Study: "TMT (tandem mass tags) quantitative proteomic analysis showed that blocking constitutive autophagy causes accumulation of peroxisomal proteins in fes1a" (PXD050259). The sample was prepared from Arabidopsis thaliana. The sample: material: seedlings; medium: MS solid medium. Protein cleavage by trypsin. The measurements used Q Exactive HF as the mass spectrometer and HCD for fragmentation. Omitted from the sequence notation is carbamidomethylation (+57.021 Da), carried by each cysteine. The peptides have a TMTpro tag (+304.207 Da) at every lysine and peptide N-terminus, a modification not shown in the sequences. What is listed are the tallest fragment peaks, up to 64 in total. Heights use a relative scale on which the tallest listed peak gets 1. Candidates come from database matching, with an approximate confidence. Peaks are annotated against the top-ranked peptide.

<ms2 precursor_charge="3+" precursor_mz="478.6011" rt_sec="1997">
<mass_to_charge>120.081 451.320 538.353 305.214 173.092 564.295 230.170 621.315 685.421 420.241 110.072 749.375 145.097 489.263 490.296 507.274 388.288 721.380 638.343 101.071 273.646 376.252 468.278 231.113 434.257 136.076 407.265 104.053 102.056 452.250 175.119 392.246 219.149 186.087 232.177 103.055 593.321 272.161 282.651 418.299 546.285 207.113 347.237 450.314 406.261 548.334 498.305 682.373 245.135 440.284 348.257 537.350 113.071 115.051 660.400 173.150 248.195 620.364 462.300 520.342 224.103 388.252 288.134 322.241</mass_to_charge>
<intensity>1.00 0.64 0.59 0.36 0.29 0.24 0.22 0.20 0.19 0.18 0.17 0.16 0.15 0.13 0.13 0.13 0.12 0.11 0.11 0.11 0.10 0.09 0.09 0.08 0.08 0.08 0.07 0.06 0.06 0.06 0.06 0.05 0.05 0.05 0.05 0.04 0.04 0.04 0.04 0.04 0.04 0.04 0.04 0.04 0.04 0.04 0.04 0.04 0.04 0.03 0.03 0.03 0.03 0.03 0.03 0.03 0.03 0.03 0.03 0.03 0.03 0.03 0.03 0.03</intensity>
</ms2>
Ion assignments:
y1+ 451.320
y2+ 538.353
y3+ 685.421
b1+ 420.241
b2+ 507.274
b3+ 564.295
b4+ 621.315
b5+ 749.375
y2-H2O+ 520.342
b2-H2O+ 489.263
b3-H2O+ 546.285
a1+ 392.246
a4+ 593.321
a5+ 721.380
GG internal 115.051
GQ internal 186.087
imm. Q 101.071
imm. F 120.081
tag ion 305.214
Call: DSGGQFSK (prob. 0.99)
Modifications: only the fixed ones; Molecular formula: C50[13C]14H102N12[15N]4O20; Error: +0.5 ppm; Bonds covered: 7 of 7; Precursor neutral mass: 1432.781 Da; Order taken from the database: none